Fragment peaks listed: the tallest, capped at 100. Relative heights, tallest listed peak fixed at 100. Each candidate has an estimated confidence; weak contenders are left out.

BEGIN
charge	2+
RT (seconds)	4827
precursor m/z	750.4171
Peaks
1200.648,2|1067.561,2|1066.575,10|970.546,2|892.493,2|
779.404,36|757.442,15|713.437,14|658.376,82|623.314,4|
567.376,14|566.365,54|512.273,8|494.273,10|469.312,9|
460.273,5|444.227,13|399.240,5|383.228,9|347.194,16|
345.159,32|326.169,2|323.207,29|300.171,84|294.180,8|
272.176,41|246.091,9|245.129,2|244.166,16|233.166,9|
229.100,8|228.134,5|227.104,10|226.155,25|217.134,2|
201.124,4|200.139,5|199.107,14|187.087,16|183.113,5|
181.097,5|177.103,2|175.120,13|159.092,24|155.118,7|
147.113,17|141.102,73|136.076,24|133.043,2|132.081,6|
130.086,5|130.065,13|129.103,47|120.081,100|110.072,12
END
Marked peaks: y1-H2O 129.103, y1-NH3 130.086, y1 147.113, Imm-W 159.092, a2 272.176, b2 300.171, int(VMN) 345.159, y3 347.194, int(PTIA) 383.228, b3 399.240, int(VMNV) 444.227, y4 460.273, b4-H2O 512.273, y6 658.376, y7 757.442, y9 970.546, y11 1200.648
Match: LWVMNVVPTIAEK
Certainty: confident
Elemental formula: C70H114N16O18S | Calculated monoisotopic mass: 1498.8218 Da | Mass error: -1.4 ppm | Bond coverage: 8 of 12 | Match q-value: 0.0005 | From protein: Probable methyltransferase PMT2 (At1g26850, B9DFI7) | Species: Arabidopsis thaliana | Neutral mass: 1498.820 Da | Order taken from the database: L1-W2, N5-V6, P8-T9, A11-E12

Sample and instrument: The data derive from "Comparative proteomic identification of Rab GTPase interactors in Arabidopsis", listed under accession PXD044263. Species sampled: Arabidopsis thaliana. Proteolysis was carried out with trypsin. Acquired on Q Exactive.